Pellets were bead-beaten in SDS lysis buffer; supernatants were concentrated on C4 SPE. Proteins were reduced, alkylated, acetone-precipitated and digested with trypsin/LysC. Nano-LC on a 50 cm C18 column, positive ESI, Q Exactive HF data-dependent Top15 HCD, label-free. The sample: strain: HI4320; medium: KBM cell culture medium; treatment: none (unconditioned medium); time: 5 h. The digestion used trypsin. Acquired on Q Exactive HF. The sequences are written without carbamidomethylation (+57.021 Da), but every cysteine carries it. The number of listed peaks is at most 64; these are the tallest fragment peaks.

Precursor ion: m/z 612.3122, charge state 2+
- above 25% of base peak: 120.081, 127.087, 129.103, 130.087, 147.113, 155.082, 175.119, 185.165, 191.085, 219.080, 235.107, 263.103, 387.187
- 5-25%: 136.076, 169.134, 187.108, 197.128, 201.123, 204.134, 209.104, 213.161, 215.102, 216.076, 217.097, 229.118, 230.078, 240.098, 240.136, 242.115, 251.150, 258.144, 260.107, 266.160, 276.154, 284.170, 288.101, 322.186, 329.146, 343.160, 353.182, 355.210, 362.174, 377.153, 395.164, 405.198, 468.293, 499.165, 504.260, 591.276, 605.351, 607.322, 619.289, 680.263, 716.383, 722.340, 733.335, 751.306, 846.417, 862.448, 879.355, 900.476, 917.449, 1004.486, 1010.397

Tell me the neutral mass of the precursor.
1222.610 Da. Working: subtract the proton mass 1.00728 from the m/z, then multiply by 2.

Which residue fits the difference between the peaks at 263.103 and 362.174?
Measured gap 99.071 versus residue mass 99.068: a match to valine (V).

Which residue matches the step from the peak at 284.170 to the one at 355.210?
The peaks are 71.040 apart, matching alanine (A) with residue mass 71.037.

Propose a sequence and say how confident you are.
FDVEQHLAHK, very strong, 99%

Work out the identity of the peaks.
- immonium F, 120.081
- y1-H2O, 129.103
- y1-NH3, 130.087
- y1, 147.113
- a2, 235.107
- b2, 263.103
- y2-H2O, 266.160
- y2, 284.170
- internal HLA, 322.186
- y3, 355.210
- b3, 362.174
- internal EQH, 395.164
- y4, 468.293
- y5, 605.351
- y6-NH3, 716.383
- y7, 862.448

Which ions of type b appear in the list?
b2 and b3.